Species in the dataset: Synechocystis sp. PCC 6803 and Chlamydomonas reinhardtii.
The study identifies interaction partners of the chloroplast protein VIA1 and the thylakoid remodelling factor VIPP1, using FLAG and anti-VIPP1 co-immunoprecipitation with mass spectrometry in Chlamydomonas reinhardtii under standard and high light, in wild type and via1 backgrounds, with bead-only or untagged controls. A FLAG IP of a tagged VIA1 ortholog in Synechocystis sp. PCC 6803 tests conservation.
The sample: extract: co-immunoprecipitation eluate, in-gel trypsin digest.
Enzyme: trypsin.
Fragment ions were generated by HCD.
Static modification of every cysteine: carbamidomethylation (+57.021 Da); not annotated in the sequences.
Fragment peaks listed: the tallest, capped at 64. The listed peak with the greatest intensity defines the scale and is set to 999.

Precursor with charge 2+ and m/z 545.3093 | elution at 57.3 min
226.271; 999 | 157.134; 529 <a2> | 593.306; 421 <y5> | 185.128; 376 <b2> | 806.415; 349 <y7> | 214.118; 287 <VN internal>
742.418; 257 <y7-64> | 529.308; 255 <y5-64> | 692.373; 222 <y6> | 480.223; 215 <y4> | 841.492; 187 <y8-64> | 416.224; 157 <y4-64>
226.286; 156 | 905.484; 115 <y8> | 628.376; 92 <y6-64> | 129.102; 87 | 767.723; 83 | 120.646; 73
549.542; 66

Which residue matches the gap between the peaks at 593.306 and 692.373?
Gap of 99.067 observed, consistent with residue mass 99.068 for valine (V).

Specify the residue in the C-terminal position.
Arginine, R.

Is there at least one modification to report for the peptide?
Yes, it is modified: oxidation on M8.

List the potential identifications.
AIVNVIGM(ox)TR (confident)

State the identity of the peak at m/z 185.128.
At m/z 185.128 the ion is b2, which denotes the first 2 residues (AI), charge 1+.

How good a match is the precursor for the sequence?
The theoretical value, m/z 545.3079, yields a relative error of +2.6 ppm.

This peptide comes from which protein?
Uncharacterized protein (CHLRE_12g494100v5, A0A2K3D1T9, Chlamydomonas reinhardtii), residues 1001 to 1010.